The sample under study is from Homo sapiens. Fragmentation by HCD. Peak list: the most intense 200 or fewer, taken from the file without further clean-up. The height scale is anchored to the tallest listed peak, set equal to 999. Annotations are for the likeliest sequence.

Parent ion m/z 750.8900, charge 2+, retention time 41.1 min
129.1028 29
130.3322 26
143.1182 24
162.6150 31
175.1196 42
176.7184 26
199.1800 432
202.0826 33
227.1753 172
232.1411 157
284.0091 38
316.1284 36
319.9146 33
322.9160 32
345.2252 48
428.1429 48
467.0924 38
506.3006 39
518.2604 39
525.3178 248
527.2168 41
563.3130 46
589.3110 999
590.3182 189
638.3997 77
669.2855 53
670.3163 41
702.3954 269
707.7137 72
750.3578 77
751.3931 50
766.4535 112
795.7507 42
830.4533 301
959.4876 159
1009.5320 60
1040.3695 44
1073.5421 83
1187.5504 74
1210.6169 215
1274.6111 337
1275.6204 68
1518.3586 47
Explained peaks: y1 +R at 175.12, y2 +G at 232.14, y3 +L at 345.23, y5 +PM(ox) at 589.31, y6 +L at 702.40, y7 +Q at 830.45, y8 +E at 959.49, y9 +N at 1073.54, y11 +SN at 1274.61, b2 +LI at 227.18, b9 at 1009.53, y5-CH4SO at 525.32, y6-CH4SO at 638.40, y7-CH4SO at 766.45, y11-CH4SO at 1210.62, a2 at 199.18, SN internal at 202.08, y5 isotope at 590.32, y11 isotope at 1275.62
Best match: LISNNEQLPM(ox)LGR - 90%
Mass error: -7.4 ppm; Matched intensity: 80%; Bond coverage: 10 of 12; Source protein: HLA class II histocompatibility antigen gamma chain (CD74, P04233); Species: Homo sapiens; Order taken from the database: S3-N4